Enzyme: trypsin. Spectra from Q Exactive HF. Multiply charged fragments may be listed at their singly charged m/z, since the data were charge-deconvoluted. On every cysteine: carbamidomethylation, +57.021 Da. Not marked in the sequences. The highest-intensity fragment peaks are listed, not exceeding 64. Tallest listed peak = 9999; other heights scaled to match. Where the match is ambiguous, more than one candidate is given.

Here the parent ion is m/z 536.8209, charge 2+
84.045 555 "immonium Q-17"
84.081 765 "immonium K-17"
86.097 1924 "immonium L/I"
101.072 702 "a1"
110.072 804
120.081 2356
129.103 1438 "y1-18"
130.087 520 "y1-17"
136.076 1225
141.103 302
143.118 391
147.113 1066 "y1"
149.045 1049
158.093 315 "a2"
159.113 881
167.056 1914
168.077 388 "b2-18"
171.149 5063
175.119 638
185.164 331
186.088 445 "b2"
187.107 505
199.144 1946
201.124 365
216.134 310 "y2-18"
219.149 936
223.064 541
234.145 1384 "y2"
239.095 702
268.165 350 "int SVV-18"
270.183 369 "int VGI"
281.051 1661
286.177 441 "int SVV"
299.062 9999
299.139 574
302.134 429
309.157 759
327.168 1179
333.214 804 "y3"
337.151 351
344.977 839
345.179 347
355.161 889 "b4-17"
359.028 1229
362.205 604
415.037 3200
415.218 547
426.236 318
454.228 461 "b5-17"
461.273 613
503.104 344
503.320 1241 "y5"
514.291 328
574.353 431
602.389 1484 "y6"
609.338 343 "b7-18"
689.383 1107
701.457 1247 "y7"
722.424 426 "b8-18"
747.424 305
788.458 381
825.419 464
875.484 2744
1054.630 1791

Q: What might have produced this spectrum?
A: QGSVVVGIVSK
Confidence in the match: almost certain, 99%

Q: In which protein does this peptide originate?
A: Proteasome subunit alpha type (VDGE_08391, A0A444RNK4), residues 31 to 41 (other genes whose proteins hold it: 1).

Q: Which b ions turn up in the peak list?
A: b2.

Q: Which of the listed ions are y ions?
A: y1, y2, y3, y5, y6 and y7.